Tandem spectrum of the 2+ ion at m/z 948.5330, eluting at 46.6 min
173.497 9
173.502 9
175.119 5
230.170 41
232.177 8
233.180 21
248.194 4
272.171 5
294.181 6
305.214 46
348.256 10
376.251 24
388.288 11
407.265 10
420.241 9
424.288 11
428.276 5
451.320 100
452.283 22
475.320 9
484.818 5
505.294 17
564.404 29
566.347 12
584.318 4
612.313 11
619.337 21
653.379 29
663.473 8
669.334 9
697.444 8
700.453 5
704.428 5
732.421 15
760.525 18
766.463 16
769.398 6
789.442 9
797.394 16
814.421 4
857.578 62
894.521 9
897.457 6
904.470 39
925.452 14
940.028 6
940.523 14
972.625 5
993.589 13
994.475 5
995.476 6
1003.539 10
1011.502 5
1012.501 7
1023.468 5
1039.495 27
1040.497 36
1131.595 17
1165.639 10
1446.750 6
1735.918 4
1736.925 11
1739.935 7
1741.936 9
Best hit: [TMTpro]-FC[Carbamidomethyl]GQQNPPVIK[TMTpro]
How sure: 0.99
Modifications: a TMTpro tag on the N-terminus, carbamidomethylation on C2 and a TMTpro tag on K11; Monoisotopic mass: 1895.0584 Da; Bonds covered: 10 of 10; Organism: Rattus norvegicus; Measured neutral mass: 1895.051 Da
Peak assignments:
173.497 9 ?
173.502 9 ?
175.119 5 ?
230.170 41 ?
232.177 8 ?
233.180 21 ?
248.194 4 ?
272.171 5 ?
294.181 6 internal PPV
305.214 46 whole tag
348.256 10 ?
376.251 24 ?
388.288 11 ?
407.265 10 internal PPVI
420.241 9 ?
424.288 11 a1
428.276 5 ?
451.320 100 y1
452.283 22 b1
475.320 9 ?
484.818 5 ?
505.294 17 ?
564.404 29 y2
566.347 12 ?
584.318 4 a2
612.313 11 b2
619.337 21 ?
653.379 29 ?
663.473 8 y3
669.334 9 b3
697.444 8 ?
700.453 5 ?
704.428 5 ?
732.421 15 ?
760.525 18 y4
766.463 16 ?
769.398 6 a4
789.442 9 ?
797.394 16 b4
814.421 4 ?
857.578 62 y5
894.521 9 ?
897.457 6 a5
904.470 39 ?
925.452 14 b5
940.028 6 p-NH3++
940.523 14 ?
972.625 5 ?
993.589 13 ?
994.475 5 ?
995.476 6 ?
1003.539 10 ?
1011.502 5 a6
1012.501 7 ?
1023.468 5 ?
1039.495 27 b6
1040.497 36 ?
1131.595 17 ?
1165.639 10 ?
1446.750 6 ?
1735.918 4 ?
1736.925 11 ?
1739.935 7 ?
1741.936 9 ?

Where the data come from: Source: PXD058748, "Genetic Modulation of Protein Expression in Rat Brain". Species: Rattus norvegicus. Sample details: material: whole brain. Enzyme: trypsin. Note that the data were acquired on Orbitrap Fusion with HCD fragmentation.